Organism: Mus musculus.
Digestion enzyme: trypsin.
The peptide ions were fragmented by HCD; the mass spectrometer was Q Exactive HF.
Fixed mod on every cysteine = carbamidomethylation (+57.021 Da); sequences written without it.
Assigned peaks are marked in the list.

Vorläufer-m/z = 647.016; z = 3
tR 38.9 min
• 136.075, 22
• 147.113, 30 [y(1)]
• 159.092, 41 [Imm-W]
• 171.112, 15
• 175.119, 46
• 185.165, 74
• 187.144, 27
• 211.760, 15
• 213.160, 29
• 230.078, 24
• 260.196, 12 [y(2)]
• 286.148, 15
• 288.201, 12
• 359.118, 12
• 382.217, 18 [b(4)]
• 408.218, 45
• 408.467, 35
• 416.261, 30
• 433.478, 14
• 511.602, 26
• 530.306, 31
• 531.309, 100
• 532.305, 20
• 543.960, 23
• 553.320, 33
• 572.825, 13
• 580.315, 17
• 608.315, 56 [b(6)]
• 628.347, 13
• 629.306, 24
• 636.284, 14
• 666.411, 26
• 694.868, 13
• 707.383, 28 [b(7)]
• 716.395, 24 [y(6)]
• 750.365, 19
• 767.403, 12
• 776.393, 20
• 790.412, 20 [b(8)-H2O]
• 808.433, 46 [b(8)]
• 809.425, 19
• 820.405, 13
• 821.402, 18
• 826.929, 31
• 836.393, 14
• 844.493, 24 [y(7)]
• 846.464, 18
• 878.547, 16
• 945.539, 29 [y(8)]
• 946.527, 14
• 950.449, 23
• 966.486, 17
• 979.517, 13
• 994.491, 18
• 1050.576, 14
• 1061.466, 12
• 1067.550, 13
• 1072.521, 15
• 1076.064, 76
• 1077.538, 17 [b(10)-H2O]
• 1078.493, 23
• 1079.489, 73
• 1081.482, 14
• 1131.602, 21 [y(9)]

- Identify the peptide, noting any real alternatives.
  GRPAPEVTWTKDNINLK (confidence 0.99)

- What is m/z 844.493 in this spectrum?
  At m/z 844.493 the ion is y(7), which denotes the last 7 residues (KDNINLK), charge 1+.

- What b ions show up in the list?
  b4, b6, b7 and b8.

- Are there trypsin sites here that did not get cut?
  The count is 1, after K11.

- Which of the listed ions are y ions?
  y1, y2, y6, y7, y8 and y9.